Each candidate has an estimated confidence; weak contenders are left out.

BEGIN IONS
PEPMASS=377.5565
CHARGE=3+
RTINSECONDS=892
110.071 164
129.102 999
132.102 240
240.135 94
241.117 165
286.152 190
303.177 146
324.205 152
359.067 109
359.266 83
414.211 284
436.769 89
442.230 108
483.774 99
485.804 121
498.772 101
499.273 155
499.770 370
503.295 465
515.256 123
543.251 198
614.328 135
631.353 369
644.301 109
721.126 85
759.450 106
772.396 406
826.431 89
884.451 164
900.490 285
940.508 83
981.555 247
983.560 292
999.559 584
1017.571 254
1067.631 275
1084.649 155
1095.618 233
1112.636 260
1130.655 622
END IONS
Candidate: REQETKKVL, probability 0.99
Modified residues: none
Calculated monoisotopic mass: 1129.6455 Da
Mass error: +1.9 ppm
Bond coverage: 7 of 8
Source protein: MAX gene-associated protein (MGA, Q8IWI9)
Position in protein: 1986-1994
Species: Homo sapiens
Neutral mass: 1129.648 Da
Order taken from the database: R1-E2
Peak identities: 132.102 is y1, 286.152 is b2, 359.266 is y3, 414.211 is b3, 515.256 is a4, 543.251 is b4, 644.301 is b5, 772.396 is b6, 900.490 is b7, 981.555 is b8-H2O, 999.559 is b8, 1130.655 is precursor

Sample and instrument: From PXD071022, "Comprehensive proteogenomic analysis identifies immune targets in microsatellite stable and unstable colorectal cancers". Sample from Homo sapiens. Sample details: material: primary tumor tissue (large intestine); clinical group: colorectal adenocarcinoma; extract: HLA class I peptides (W6/32 immunoprecipitation). Take into account that no protease digestion was applied to these peptides. The measurements were made on Orbitrap Ascend.